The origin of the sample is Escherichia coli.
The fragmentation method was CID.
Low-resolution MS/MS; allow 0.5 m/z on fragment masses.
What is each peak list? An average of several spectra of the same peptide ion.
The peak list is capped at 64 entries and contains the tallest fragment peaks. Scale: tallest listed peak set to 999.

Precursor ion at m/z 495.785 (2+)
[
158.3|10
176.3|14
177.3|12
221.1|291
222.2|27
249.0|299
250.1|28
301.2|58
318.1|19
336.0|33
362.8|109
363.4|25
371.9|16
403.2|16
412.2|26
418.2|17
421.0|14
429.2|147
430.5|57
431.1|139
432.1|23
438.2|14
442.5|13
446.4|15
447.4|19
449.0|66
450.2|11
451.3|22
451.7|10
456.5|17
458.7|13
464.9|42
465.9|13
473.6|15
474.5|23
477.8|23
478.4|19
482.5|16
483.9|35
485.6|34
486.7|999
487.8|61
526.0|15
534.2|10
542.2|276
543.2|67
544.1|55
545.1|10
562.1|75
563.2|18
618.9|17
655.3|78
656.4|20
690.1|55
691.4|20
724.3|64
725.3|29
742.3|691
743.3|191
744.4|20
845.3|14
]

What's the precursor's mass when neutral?
It is 989.555 Da, since (m/z − 1.00728) × 2 gives that value.

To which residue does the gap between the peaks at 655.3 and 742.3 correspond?
The interval measures 87.0 and matches serine (S), residue mass 87.0.

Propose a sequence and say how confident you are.
* TFSIIKPNA (almost certain)

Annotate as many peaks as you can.
  221.1 a2
  249.0 b2
  301.2 y3
  336.0 b3
  362.8 y7-H2O^2+
  412.2 y4-NH3
  429.2 y4
  431.1 b4-H2O
  432.1 b4-H2O 13C
  449.0 b4
  486.7 p-H2O^2+
  542.2 y5
  543.2 y5 13C
  562.1 b5
  563.2 b5 13C
  655.3 y6
  656.4 y6 13C
  690.1 b6
  724.3 y7-H2O
  742.3 y7
  743.3 y7 13C

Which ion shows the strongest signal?
m/z 486.7 corresponds to p-H2O^2+, i.e. the whole peptide after loss of water.

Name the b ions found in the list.
b2, b3, b4, b5 and b6.